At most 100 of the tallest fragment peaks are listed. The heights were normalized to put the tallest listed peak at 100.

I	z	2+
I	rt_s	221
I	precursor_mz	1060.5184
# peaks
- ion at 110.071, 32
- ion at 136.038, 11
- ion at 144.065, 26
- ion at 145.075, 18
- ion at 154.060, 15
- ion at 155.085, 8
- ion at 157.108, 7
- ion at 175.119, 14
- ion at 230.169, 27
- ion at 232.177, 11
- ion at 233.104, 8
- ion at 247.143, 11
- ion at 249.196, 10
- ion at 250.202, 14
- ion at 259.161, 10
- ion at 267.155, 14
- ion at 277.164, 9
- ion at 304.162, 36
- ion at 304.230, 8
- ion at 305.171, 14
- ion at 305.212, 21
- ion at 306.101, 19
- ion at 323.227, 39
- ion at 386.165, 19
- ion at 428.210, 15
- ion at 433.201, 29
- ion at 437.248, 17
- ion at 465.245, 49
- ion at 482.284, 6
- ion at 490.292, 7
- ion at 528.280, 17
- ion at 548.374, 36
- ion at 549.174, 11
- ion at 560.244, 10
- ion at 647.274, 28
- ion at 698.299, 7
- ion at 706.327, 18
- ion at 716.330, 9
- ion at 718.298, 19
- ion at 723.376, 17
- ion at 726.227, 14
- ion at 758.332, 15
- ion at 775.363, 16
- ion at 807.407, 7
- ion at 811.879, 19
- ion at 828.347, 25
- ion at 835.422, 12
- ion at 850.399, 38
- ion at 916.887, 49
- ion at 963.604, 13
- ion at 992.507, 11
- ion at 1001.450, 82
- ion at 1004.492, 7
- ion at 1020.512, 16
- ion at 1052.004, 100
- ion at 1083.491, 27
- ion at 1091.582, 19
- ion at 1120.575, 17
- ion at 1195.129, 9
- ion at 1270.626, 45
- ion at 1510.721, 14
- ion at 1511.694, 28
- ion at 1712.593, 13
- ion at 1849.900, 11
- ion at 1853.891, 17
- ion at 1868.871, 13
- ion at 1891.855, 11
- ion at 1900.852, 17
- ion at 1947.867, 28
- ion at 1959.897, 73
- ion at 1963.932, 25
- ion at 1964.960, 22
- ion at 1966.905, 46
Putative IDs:
* [TMTpro]-C[Carbamidomethyl]QQEGLVPEGGVEEER (0.99)
Calculated monoisotopic mass: 2119.0176 Da; Bonds covered: 8 of 15; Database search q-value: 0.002; Organism: Homo sapiens; Precursor neutral mass: 2119.022 Da; Stretches of unproven order: Q2-E4, G5-L6, P8-E9, G10-E13
Peak identities: 157.108 = y1-H2O+; 175.119 = y1+; 304.162 = y2+; 305.212 = whole tag; 386.165 = int. QQE; 428.210 = int. QEGL; 433.201 = y3+; 437.248 = a1+; 465.245 = b1+; 758.332 = y7-NH3+; 775.363 = y7+; 850.399 = b4+; 1001.450 = y9+; 1020.512 = b6+; 1052.004 = precursor-NH3++; 1083.491 = y10-NH3+; 1270.626 = y12+

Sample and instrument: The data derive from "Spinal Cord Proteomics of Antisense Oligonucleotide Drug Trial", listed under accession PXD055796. Source organism: Homo sapiens. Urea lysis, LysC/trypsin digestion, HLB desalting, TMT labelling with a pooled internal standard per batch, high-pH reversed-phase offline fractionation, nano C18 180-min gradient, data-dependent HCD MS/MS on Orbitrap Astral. The proteins were cleaved with trypsin. Data were collected with HCD fragmentation on Orbitrap Astral.